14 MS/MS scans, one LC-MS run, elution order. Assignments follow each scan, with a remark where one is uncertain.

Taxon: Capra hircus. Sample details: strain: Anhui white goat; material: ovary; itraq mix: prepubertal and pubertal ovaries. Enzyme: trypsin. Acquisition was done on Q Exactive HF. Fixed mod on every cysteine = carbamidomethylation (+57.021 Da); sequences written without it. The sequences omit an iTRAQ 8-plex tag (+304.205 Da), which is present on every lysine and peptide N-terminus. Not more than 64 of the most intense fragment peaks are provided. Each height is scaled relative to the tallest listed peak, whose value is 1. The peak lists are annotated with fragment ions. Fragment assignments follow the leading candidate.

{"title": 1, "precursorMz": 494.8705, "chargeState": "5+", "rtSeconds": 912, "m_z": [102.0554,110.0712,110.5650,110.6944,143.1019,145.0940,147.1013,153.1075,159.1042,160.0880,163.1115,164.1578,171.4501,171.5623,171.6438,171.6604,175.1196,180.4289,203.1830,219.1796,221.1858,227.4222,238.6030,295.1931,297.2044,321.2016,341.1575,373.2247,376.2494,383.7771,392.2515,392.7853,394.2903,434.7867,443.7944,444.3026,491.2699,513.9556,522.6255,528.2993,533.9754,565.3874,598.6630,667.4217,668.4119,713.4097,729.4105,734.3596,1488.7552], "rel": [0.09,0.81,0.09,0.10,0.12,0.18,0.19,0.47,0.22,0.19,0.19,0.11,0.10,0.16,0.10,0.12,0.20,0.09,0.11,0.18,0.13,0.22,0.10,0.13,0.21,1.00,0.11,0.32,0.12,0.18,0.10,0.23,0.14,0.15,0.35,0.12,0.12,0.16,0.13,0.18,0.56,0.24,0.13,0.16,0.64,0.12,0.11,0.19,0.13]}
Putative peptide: unassigned

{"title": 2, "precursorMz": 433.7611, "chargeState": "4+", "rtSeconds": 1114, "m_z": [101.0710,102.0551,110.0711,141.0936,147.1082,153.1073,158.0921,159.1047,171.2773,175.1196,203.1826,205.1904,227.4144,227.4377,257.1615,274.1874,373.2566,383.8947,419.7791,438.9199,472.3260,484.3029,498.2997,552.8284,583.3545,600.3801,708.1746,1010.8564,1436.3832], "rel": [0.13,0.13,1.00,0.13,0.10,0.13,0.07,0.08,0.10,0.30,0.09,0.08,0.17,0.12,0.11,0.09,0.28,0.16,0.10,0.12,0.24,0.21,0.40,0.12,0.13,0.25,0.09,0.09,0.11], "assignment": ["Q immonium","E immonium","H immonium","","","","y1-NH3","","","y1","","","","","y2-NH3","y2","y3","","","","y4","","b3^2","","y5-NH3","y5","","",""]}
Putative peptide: EKEHQVVVR
Estimated confidence: 0.98
Precursor mass error: -5.8 ppm; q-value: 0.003

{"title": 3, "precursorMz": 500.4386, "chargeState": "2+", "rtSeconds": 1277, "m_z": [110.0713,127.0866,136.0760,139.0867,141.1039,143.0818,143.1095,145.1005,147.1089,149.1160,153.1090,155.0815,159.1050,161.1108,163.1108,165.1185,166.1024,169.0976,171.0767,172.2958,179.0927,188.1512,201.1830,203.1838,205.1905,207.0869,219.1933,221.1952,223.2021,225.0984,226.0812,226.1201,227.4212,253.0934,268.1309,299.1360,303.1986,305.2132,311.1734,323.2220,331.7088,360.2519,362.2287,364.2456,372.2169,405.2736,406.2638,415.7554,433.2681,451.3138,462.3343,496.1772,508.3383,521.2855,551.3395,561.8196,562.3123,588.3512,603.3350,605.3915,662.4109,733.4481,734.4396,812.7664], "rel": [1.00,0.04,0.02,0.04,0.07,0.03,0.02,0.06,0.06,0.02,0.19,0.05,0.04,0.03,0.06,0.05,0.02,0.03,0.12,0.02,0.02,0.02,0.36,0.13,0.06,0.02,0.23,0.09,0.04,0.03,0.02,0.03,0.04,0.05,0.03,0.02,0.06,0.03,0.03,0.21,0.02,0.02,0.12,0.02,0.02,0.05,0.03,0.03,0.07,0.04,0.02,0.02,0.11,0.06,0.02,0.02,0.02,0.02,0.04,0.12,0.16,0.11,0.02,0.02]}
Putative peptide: unassigned

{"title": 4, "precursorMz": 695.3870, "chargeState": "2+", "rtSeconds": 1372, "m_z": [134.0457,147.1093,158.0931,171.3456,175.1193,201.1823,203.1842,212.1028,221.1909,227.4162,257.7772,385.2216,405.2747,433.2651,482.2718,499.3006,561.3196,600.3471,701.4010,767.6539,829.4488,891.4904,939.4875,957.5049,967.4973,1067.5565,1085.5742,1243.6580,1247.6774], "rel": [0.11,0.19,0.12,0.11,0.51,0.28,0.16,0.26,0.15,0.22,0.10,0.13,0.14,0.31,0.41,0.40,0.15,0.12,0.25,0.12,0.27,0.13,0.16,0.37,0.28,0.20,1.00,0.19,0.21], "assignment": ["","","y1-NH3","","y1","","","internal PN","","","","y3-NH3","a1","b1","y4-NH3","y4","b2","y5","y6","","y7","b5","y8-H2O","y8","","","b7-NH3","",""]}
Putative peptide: QQQTTPNLR
Estimated confidence: 0.90
Precursor mass error: -6.1 ppm; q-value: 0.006

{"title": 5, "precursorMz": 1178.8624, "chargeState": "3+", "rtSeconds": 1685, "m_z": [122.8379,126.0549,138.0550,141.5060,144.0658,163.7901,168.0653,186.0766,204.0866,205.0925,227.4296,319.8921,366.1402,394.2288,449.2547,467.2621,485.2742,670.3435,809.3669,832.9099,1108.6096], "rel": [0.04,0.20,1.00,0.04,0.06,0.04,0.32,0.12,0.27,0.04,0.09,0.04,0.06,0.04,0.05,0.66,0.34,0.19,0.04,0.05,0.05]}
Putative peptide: none found

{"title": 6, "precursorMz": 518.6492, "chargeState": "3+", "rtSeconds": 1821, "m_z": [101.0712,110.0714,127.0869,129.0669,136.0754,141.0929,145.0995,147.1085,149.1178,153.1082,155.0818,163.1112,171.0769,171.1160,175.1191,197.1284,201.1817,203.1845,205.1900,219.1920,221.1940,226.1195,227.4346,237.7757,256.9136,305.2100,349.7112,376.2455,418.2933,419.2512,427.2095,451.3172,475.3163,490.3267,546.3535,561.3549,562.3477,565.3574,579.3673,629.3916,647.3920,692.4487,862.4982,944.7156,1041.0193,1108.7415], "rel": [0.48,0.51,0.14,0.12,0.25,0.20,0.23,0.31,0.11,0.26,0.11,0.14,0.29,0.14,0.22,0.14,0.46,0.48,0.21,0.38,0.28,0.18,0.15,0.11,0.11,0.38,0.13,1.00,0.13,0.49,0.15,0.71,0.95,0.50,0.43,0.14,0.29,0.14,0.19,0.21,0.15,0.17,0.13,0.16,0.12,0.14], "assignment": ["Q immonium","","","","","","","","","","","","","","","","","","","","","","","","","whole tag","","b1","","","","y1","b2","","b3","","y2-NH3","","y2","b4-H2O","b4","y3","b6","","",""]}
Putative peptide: AVATSQLQK
Estimated confidence: 0.95
Precursor mass error: -9.0 ppm; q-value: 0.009

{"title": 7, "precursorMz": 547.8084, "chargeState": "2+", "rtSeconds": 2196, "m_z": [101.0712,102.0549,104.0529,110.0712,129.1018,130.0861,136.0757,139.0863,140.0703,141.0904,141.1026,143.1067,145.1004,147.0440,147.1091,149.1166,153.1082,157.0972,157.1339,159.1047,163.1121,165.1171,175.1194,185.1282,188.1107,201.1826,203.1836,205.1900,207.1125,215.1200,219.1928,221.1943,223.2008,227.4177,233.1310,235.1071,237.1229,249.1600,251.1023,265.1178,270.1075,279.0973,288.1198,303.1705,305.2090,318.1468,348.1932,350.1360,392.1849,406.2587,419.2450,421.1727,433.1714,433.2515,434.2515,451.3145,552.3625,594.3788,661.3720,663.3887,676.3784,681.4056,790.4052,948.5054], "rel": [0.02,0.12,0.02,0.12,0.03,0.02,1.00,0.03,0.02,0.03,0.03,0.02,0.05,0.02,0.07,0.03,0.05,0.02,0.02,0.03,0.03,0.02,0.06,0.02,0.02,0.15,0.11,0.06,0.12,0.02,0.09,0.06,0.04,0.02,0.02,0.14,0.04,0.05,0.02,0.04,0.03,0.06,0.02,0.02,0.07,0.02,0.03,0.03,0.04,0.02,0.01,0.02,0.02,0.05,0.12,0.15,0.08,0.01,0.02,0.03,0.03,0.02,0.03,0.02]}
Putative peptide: unknown

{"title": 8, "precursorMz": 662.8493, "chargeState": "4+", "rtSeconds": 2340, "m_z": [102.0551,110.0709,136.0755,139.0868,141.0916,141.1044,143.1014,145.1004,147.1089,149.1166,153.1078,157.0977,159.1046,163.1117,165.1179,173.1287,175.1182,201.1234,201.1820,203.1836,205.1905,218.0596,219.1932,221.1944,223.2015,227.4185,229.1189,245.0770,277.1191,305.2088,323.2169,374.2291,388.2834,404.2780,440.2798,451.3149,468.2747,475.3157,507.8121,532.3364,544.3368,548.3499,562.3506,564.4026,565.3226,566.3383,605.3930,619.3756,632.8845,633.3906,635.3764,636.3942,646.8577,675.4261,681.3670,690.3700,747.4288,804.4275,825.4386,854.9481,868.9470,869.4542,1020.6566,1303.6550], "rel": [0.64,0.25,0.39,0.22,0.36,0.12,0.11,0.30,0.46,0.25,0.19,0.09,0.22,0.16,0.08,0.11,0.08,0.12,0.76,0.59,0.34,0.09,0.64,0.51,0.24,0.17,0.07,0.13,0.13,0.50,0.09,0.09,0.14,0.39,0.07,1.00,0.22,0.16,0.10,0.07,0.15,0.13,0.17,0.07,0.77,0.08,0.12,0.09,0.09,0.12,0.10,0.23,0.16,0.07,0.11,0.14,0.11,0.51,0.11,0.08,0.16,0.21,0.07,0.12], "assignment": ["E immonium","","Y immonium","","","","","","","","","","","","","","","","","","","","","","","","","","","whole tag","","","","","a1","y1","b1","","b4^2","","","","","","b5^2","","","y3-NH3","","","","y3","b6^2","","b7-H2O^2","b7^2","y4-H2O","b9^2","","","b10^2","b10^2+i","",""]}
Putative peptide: YGGKDYSLDEFEANK
Estimated confidence: 0.95
Precursor mass error: -8.2 ppm; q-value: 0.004

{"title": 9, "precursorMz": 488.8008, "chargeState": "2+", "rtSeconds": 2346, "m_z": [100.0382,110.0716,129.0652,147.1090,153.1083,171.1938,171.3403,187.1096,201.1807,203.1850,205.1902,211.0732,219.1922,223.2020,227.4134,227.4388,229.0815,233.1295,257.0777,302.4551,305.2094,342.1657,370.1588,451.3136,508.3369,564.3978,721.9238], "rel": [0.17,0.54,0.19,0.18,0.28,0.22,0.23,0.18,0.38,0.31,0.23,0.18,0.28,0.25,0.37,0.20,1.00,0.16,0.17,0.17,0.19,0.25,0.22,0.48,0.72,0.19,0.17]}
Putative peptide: no confident match

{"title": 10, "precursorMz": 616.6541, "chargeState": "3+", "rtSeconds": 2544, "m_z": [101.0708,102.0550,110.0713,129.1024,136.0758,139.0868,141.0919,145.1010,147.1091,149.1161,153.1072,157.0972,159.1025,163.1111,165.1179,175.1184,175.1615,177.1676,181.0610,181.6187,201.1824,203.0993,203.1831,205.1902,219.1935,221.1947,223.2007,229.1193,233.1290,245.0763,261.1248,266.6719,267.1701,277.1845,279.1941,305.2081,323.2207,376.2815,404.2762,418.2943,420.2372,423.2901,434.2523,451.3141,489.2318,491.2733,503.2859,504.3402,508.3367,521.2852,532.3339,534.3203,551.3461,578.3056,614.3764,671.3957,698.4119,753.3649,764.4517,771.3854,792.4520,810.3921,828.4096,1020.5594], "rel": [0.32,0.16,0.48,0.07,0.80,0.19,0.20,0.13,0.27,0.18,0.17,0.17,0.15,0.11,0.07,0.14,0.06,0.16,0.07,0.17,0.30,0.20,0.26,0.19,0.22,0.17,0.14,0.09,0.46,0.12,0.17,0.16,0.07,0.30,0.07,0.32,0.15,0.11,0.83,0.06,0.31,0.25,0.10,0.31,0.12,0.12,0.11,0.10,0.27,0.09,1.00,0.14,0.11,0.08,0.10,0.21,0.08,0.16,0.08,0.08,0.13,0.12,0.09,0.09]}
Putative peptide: unknown

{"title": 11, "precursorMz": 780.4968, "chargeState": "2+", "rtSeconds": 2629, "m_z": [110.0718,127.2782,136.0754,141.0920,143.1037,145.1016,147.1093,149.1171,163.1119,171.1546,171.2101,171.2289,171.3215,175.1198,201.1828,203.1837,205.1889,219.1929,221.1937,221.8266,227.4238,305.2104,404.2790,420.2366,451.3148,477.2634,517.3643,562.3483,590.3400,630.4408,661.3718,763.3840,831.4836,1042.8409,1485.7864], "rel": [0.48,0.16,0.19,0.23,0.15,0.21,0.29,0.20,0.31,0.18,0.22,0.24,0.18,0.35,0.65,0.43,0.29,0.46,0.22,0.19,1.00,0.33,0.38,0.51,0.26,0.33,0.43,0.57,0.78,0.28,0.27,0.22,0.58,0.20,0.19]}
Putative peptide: unknown

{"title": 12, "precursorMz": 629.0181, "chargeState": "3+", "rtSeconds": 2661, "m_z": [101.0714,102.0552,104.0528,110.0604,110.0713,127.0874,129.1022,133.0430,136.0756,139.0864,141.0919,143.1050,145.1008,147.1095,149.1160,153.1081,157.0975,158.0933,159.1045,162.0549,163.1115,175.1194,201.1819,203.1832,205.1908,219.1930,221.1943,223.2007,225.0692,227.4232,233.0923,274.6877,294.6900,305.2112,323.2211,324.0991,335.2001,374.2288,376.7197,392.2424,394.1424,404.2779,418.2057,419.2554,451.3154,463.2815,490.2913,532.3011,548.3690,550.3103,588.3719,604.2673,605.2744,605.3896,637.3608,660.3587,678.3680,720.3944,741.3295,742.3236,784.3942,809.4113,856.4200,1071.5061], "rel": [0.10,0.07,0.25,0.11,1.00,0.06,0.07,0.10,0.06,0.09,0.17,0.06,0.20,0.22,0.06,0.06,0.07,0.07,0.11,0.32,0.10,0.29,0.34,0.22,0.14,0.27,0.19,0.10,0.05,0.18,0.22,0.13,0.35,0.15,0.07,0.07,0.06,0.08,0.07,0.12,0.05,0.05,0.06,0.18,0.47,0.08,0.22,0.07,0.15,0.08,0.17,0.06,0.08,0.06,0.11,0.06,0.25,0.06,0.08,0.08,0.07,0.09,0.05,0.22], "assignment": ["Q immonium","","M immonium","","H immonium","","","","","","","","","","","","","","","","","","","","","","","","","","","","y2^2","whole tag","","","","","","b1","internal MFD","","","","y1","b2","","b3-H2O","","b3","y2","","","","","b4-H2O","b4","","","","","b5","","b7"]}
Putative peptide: SASQMFDLIHK
Estimated confidence: 0.98
Precursor mass error: -3.4 ppm; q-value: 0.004

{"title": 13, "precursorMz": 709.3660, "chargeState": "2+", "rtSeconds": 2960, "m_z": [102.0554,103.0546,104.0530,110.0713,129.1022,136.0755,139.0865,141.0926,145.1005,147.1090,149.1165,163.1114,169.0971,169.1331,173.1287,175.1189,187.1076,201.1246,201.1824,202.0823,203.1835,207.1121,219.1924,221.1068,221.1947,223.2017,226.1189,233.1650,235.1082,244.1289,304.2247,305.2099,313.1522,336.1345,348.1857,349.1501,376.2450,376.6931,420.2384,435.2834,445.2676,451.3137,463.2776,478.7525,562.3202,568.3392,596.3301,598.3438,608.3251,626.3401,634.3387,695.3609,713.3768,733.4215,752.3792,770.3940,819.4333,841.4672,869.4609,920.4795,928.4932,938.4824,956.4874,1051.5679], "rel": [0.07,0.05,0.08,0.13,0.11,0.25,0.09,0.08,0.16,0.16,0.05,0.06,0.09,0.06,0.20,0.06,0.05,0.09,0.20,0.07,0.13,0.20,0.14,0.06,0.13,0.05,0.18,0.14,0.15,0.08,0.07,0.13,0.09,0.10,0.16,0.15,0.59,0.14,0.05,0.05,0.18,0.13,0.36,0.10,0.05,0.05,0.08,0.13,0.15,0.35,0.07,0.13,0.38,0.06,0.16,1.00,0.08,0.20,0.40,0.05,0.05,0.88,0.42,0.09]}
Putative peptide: no peptide assigned

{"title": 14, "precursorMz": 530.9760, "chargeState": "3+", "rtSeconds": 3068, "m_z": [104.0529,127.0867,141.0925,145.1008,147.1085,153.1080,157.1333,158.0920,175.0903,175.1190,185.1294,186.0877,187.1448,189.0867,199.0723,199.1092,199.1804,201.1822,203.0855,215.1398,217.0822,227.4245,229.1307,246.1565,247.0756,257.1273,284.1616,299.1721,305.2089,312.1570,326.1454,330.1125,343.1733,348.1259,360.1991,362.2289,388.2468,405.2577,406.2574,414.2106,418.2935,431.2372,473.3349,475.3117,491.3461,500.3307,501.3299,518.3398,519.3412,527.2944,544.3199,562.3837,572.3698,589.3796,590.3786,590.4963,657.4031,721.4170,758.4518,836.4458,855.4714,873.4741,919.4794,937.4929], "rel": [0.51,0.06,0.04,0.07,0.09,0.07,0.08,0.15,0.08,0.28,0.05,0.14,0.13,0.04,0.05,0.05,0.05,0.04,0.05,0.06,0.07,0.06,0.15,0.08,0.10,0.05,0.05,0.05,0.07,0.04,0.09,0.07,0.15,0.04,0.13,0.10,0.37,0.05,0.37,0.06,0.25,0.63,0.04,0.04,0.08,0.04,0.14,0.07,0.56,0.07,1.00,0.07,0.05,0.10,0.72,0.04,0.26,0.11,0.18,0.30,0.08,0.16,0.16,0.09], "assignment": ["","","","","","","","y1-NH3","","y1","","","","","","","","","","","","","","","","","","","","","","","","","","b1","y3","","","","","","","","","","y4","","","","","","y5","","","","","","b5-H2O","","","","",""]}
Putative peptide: GAPFVWGALGRR
Estimated confidence: 0.45